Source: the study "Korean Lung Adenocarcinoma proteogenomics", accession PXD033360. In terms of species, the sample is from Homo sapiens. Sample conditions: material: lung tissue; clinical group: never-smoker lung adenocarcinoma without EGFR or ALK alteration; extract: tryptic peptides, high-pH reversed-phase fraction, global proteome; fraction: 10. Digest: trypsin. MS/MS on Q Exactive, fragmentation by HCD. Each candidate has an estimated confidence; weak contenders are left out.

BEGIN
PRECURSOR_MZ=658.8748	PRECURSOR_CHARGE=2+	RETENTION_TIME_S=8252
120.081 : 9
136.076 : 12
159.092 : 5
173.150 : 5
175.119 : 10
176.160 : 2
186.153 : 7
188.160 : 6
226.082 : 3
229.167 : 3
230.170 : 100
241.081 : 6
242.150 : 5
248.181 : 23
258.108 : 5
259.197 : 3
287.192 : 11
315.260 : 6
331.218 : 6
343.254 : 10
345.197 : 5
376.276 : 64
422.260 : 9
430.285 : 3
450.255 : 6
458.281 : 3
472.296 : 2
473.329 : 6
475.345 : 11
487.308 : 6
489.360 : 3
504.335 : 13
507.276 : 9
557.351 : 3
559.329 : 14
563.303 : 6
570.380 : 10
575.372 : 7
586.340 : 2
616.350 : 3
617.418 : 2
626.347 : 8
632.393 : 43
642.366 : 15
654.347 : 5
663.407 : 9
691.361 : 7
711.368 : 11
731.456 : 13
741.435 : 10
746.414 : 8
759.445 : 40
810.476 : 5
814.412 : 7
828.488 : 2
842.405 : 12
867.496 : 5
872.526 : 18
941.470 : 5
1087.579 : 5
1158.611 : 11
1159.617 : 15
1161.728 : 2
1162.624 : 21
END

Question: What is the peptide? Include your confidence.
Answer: (+229.16)-GYGFGMVK(+229.16)
How sure: confident, 99%

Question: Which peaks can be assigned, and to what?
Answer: F immonium = 120.081 | Y immonium = 136.076 | intact tag = 230.170 | a1 = 259.197 | b1 = 287.192 | y1 = 376.276 | a2 = 422.260 | b2 = 450.255 | y2 = 475.345 | b3 = 507.276 | a4 = 626.347 | b4 = 654.347 | y4 = 663.407 | b5 = 711.368 | y5 = 810.476 | a6 = 814.412 | b6 = 842.405 | y6 = 867.496 | b7 = 941.470

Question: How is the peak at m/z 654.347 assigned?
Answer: Ion: b4. m/z: 654.347. Corresponds to the first 4 residues (GYGF), charge 1+.